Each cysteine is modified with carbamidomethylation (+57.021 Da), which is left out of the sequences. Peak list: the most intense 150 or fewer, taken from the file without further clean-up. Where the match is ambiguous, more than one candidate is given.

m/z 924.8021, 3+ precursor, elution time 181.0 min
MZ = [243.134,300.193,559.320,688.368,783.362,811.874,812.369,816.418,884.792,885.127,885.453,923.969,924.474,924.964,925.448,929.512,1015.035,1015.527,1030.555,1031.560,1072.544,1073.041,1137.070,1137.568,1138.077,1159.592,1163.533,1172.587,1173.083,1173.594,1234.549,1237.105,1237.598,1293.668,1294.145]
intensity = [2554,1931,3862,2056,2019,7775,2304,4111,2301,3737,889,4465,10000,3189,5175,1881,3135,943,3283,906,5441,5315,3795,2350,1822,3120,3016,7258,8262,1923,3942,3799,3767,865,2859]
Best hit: SVLEAEN[+0.9840]SAEREALLETLQEGQQVK
Confidence: firm
Close rivals: -
Modifications: deamidation on N7 | Chemical formula: C116H194N32O46 | Error: +0.7 ppm | Matched intensity: 58% | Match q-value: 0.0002 | From protein: 30S ribosomal protein S1 (rpsA, Q88M03) | Protein positions: 190-214 | Organism: Pseudomonas putida
Peaks accounted for: 243.134 internal LE, 300.193 b3, 559.320 y5, 688.368 y6, 816.418 y7, 929.512 y8, 1015.035 y18(2+), 1030.555 y9, 1031.560 y9 13C, 1072.544 y19(2+), 1073.041 y19(2+) 13C, 1137.070 y20(2+), 1137.568 y20(2+) 13C, 1138.077 y20(2+) 13C2, 1159.592 y10, 1172.587 y21(2+), 1173.083 y21(2+) 13C, 1173.594 y21(2+) 13C2, 1237.105 y22(2+), 1237.598 y22(2+) 13C, 1293.668 y23(2+)

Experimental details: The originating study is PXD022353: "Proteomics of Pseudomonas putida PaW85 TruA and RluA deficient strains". This one is from Pseudomonas putida KT2440. The sample: strain: PaW85 (KT2440 isogenic); material: whole cells; genotype: rluA deletion; medium: M9 glucose + casamino acids; time: mid-log phase. Digestion of the proteins employed trypsin. Spectra from LTQ Orbitrap XL.